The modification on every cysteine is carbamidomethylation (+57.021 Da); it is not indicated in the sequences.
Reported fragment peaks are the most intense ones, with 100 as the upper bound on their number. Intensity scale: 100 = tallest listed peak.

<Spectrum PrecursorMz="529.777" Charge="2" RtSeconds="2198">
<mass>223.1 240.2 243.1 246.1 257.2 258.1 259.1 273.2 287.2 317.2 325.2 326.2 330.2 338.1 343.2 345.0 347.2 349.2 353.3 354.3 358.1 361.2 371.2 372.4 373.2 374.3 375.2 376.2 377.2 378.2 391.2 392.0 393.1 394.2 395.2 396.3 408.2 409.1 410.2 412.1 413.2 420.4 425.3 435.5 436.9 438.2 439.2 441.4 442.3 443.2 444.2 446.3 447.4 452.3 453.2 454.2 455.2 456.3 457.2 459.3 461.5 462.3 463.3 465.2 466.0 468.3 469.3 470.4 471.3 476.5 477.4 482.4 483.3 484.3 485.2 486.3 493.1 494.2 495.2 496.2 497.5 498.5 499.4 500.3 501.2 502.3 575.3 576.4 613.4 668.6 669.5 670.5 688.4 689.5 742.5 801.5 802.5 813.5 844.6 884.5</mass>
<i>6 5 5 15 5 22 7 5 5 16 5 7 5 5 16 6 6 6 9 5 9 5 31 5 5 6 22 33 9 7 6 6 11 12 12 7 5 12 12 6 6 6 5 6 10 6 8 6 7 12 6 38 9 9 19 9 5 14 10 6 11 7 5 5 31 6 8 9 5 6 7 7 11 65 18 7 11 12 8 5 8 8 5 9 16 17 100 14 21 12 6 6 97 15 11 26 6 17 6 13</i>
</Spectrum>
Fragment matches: 246.1 y2 +AR, 317.2 y3 +A, 446.3 y4 +E, 575.3 y5 +E, 688.4 y6 +L, 801.5 y7 +I, 466.0 y8²⁺ +E, 258.1 b3 +GAE, 371.2 b4 +I, 484.3 b5 +L, 613.4 b6 +E, 742.5 b7 +E, 813.5 b8 +A, 884.5 b9 +A, 240.2 b3-H2O, 353.3 b4-H2O, 343.2 a4, 372.4 b4 iso1, 447.4 y4 iso1, 485.2 b5 iso1, 576.4 y5 iso1, 689.5 y6 iso1, 802.5 y7 iso1
Interpretation: GAEILEEAAR (0.99)
Chemical formula: C44H75N13O17; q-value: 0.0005; Observed mass: 1057.539 Da; Order not shown by the fragments: G1-A2

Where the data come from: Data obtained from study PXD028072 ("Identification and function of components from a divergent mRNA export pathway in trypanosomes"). Origin (species): Trypanosoma cruzi Dm28c. Experimental condition: strain: Dm28c; genotype: wild type. The sample was digested using trypsin. The experiment used LTQ Orbitrap XL ETD as its mass spectrometer. Fragment m/z values are accurate only to about 0.5.